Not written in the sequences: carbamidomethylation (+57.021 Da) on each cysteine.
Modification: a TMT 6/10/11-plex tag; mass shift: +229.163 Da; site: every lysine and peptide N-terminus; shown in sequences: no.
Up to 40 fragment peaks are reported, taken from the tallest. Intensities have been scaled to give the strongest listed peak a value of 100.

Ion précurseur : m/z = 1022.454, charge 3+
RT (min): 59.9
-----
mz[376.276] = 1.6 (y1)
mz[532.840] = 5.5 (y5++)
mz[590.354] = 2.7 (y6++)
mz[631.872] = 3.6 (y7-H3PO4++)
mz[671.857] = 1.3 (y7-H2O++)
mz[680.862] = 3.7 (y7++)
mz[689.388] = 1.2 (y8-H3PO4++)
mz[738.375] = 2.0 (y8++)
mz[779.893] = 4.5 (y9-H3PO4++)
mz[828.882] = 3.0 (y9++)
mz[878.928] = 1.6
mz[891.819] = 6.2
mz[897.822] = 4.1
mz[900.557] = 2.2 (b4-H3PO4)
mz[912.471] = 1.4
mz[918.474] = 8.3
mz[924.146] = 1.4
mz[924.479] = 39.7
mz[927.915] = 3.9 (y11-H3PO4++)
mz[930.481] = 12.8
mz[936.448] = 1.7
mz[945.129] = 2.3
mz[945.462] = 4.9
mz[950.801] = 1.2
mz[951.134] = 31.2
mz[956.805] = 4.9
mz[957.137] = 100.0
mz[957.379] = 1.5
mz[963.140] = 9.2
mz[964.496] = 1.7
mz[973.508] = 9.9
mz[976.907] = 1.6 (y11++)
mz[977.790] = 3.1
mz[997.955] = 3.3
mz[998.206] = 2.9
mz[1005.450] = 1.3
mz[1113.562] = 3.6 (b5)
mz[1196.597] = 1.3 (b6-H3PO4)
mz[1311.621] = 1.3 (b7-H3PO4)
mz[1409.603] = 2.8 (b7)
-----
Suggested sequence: KT(ph)ETDT(ph)DT(ph)DT(ph)DTETKK - toss-up, 60%; or KTET(ph)DT(ph)DT(ph)DT(ph)DTETKK - long shot, 35%
Taxon: Plasmodium falciparum

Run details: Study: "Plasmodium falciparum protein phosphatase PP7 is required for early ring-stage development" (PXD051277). The sample under study is from Plasmodium falciparum 3D7. The sample: strain: 3D7 DiCre PP7-HA:loxP; material: schizonts (saponin-lysed parasite pellet); medium: RPMI 1640 with Albumax II in human erythrocytes; extract: SMOAC phosphopeptide enrichment, basic reversed-phase fractionation; tmt channels: vehicle (DMSO) vs rapamycin-induced PP7 disruption, 5 each; fraction: fraction 4. For digestion, trypsin was used. Fragment spectra were generated by CID and measured on Orbitrap Eclipse.